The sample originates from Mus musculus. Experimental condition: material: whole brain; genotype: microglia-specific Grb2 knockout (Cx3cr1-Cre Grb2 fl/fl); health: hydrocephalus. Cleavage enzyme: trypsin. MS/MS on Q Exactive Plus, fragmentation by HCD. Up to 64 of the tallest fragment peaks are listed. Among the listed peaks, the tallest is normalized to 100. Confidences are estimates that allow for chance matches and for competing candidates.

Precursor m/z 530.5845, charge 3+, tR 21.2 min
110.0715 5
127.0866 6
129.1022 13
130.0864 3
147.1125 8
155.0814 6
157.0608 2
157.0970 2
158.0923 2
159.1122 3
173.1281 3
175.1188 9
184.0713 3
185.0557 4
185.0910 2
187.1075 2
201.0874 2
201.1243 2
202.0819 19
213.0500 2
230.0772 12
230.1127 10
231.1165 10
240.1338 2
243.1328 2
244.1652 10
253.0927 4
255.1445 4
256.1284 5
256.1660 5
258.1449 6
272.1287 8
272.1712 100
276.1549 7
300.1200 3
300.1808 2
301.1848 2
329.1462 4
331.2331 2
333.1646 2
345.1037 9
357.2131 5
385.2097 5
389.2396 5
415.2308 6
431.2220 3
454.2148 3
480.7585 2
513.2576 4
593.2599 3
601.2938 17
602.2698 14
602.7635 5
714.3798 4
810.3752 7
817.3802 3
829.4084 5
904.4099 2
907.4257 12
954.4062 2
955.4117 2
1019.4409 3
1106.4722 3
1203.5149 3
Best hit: VSSLPSDSSSGTNHSK - 0.90
Calculated monoisotopic mass: 1588.7329 Da
Precursor mass error: -0.8 ppm
Matched intensity: 16%
Assignments:
- immonium H, 110.0715
- y1-H2O, 129.1022
- y1-NH3, 130.0864
- y1, 147.1125
- a2, 159.1122
- b2, 187.1075
- b3-H2O, 256.1284
- y12-H2O(2+), 593.2599
- y12(2+), 602.2698
- y8, 817.3802
- y9, 904.4099
- y10, 1019.4409
- y11, 1106.4722
- y12, 1203.5149